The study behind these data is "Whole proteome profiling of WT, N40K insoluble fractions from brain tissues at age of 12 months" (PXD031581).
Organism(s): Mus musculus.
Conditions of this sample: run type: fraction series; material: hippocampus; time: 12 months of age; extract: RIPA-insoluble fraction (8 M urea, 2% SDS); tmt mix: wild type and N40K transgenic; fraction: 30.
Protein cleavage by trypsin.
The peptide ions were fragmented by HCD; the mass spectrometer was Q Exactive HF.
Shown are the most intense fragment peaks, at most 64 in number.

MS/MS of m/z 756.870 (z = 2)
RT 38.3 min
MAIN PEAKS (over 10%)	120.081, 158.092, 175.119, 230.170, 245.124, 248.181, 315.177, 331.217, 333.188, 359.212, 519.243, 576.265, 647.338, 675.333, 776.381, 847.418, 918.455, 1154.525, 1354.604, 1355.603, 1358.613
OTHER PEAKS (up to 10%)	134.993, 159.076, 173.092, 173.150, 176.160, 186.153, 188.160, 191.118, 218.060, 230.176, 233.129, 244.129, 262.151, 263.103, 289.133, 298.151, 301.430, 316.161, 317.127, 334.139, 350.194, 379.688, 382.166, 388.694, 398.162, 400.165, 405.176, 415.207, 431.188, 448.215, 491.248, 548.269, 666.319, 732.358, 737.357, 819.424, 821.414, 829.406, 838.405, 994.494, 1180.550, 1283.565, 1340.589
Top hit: (+229.16)-EC(+57.02)GVTAAFDASR
Posterior probability: 99%
Next best: none
Formula: C60[13C]4H102N17[15N]O22S
Calculated mass: 1511.7241 Da
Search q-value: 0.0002
Species: Mus musculus
Observed mass: 1511.725 Da
Residues the ladder does not order: none
Fragment matches:
333.188  y3
175.119  y1
230.170  tag ion
359.212  b1
158.092  y1-NH3
675.333  b4
120.081  imm. F
576.265  b3
331.217  a1
776.381  b5
847.418  b6
918.455  b7
647.338  a4
245.124  y2-NH3
1154.525  y11
315.177  y3-H2O
519.243  b2
334.139  internal AFD
263.103  internal FD
262.151  y2
316.161  y3-NH3
1180.550  b9
491.248  a2
994.494  y10
317.127  internal C(+57.02)GV
666.319  y6
737.357  y7
838.405  y8
829.406  b6-H2O
431.188  y4-NH3
448.215  y4
218.060  internal C(+57.02)G
244.129  internal TAA
405.176  internal AAFD
173.092  internal TA
548.269  a3
819.424  a6
159.076  internal AS